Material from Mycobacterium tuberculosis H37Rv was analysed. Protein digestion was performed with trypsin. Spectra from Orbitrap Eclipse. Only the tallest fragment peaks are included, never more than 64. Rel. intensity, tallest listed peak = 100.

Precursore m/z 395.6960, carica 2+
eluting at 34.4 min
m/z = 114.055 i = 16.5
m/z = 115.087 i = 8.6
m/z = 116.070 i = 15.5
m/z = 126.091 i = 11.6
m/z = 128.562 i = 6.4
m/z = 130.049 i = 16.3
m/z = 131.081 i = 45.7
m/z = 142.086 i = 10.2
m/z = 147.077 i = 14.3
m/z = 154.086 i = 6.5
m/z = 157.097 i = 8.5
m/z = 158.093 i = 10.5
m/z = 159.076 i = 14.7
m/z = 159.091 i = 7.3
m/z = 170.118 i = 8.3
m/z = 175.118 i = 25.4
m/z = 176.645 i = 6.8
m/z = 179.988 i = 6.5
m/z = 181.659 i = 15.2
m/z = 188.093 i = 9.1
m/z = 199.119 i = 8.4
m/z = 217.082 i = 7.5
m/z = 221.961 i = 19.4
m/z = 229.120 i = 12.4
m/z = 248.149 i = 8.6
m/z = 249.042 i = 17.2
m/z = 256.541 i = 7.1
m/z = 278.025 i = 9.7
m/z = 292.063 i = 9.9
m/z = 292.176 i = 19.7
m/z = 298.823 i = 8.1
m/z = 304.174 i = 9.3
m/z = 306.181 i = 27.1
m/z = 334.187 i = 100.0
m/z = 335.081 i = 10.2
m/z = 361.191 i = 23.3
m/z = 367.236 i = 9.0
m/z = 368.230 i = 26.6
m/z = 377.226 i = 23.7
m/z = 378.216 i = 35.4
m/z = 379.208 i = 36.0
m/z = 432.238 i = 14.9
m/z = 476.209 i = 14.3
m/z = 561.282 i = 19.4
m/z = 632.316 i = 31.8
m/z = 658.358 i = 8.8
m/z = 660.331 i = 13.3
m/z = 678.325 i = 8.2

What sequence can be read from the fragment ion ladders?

For precursor m/z 395.6960 and charge 2+: neutral mass 789.377 Da.

We read the y series from the C-terminus, starting from water plus a proton (19.018):
y1 175.118: +156.100 = R
y2 361.191: +186.073 = W
y3 432.238: +71.047 = A
y4 561.282: +129.044 = E
y5 632.316: +71.034 = A
How far from the last y ion to MH+? 158.07 = possibly A + S, or G + T

That gives [158.07]AEAWR; these steps do not settle the rest.

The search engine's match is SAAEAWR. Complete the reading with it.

158.07 Da is SA, whose residues add up to 158.069.
Calculated mass 789.377 Da; observed 789.377 Da.

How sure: 0.98
Ion assignments: 175.118 -> y1 | 361.191 -> y2 | 432.238 -> y3 | 561.282 -> y4 | 632.316 -> y5 | 159.076 -> b2 | 158.093 -> y1-NH3 | 131.081 -> a2 | 159.091 -> imm(W)